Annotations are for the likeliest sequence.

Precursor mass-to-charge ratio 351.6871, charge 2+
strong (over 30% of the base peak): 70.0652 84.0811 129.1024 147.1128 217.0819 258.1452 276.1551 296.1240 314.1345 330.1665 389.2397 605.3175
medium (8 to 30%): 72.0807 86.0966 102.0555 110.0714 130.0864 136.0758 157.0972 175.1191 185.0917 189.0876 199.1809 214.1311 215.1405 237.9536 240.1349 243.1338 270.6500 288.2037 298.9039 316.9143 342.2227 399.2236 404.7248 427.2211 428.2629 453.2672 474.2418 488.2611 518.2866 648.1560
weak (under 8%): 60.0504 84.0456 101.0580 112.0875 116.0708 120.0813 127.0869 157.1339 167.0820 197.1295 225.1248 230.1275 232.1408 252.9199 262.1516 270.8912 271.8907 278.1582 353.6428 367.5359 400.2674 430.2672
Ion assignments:
y3 +ISG: 276.16
y4 +I: 389.24
y5 +E: 518.29
b2 +SP: 185.09
b3 +E: 314.13
b4 +I: 427.22
y3-H2O: 258.15
b2-H2O: 167.08
b3-H2O: 296.12
a2: 157.10
a4: 399.22
internal-PEII: 453.27
imm. P: 70.07
imm. E-H2O: 84.05
imm. L/I: 86.10
imm. E: 102.06
Top hit: SPEIISG 65%
Measured neutral mass: 701.360 Da

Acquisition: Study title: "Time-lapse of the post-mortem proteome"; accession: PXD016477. Source species: Mus musculus. This study follows the proteome of the mouse mandible (dentary) through post-mortem time to see which cellular pathways persist or change after death. Dentaries from adult male mice kept at 21 °C after death were collected at 1, 3, 6, 24, 96, 168 and 720 h post-mortem, with three or four dentaries per time point, and compared by label-free spectral counting. Conditions of this sample: strain: CBB6F1; material: mandible (dentary); genotype: wild type; treatment: post-mortem at 21 °C; time: 24 h post-mortem. The enzyme used for digestion was trypsin. MS instrument: Q Exactive.